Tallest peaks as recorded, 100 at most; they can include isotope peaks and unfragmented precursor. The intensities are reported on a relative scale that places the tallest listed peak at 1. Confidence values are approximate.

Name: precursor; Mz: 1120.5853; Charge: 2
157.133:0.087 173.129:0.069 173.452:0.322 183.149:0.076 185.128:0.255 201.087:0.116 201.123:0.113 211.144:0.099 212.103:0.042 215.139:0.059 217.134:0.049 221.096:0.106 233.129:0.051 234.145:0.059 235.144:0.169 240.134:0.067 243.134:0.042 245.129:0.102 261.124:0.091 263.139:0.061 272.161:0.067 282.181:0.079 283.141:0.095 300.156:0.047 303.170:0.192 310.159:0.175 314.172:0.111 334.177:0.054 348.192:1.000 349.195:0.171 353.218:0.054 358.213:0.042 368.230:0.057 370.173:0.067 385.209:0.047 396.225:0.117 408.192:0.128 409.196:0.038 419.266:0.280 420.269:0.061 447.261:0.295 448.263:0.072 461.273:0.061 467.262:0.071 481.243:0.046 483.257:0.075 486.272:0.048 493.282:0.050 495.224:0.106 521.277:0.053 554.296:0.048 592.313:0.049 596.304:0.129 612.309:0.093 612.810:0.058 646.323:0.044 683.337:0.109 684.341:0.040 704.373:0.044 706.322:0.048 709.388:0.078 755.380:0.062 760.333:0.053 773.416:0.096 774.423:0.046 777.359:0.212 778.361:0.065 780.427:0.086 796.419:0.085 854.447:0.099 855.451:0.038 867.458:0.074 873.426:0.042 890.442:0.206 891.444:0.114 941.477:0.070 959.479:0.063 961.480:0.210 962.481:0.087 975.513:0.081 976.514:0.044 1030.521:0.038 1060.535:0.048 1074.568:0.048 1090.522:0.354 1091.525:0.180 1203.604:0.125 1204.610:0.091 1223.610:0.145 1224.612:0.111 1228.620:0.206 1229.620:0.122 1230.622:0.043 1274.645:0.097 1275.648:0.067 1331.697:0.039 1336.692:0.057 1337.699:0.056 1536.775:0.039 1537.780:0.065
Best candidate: LAYVPFYSPNAIAELAVSLAM (prob. 0.99)
Elemental formula: C106H162N22O29S
Calculated monoisotopic mass: 2239.1599 Da
Mass error: -1.7 ppm
Bond coverage: 10 of 20
Protein: 4-phosphoerythronate dehydrogenase (pdxB, D5RE86)
Termini: one end was not made by the enzyme
Residues whose order the peaks leave open: L1-A2, P5-Y7, P9-A11, A13-E14, L15-S18, A20-M21
Fragment assignments:
a2: 157.133
b2: 185.128
y2: 221.096
int. SLA: 272.161
int. PNA: 283.141
int. IAE: 314.172
y3: 334.177
b3: 348.192
b3 isotope: 349.195
int. SPNA: 370.173
int. AIAE: 385.209
int. PNAI: 396.225
int. PFY: 408.192
int. PFY isotope: 409.196
a4: 419.266
a4 isotope: 420.269
b4: 447.261
b4 isotope: 448.263
int. PNAIA: 467.262
int. PFYS: 495.224
int. PNAIAE: 596.304
int. PFYSPN: 706.322
b7: 854.447
b7 isotope: 855.451
b8: 941.477
b11: 1223.610
b11 isotope: 1224.612
b12: 1336.692
b12 isotope: 1337.699
b14: 1536.775
b14 isotope: 1537.780

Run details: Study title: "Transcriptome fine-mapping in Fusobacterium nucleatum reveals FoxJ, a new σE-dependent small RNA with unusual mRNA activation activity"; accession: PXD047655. The sample material stems from Fusobacterium nucleatum subsp. nucleatum ATCC 23726. Conditions of this sample: strain: ATCC 23726; material: cells; genome: NZ_CP028109.1. The digest was prepared with trypsin. Instrument: Orbitrap Fusion; fragmentation: HCD.